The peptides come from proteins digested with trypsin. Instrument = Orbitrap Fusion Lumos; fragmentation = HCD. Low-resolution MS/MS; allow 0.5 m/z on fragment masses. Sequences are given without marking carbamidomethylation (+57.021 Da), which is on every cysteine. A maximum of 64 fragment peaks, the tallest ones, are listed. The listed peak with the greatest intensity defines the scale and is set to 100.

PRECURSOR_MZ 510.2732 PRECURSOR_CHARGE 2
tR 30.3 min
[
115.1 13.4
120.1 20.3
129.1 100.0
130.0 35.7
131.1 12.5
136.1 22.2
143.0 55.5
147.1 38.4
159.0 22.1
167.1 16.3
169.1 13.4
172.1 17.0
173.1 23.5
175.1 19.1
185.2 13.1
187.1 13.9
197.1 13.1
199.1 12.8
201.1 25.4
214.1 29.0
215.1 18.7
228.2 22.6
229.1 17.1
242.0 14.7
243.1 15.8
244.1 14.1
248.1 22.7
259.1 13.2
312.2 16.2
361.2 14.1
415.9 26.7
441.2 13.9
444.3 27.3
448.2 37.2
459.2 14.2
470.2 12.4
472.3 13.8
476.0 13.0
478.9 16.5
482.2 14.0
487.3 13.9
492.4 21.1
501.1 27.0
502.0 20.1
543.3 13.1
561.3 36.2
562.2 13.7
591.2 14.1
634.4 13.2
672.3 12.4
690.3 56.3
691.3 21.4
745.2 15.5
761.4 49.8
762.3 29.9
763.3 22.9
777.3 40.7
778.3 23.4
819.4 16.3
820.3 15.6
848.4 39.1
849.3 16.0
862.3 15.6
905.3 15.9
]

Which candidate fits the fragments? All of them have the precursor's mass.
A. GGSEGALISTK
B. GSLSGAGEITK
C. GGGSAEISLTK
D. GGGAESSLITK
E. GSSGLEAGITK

Candidate C, GGGSAEISLTK. Tally of matched b and y ions: 8 for A, 5 for B, 14 for C, 12 for D and 4 for E.

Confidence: 99%
Identified fragments:
* 129.1 = y1-H2O
* 690.3 = y6
* 761.4 = y7
* 848.4 = y8
* 147.1 = y1
* 448.2 = y4
* 561.3 = y5
* 762.3 = y7 M+1
* 501.1 = prec-H2O++
* 248.1 = y2
* 691.3 = y6 M+1
* 172.1 = b3
* 849.3 = y8 M+1
* 905.3 = y9
* 459.2 = b6
* 361.2 = y3
* 441.2 = b6-H2O
* 562.2 = y5 M+1
* 115.1 = b2
* 259.1 = b4
* 543.3 = y5-H2O
* 672.3 = y6-H2O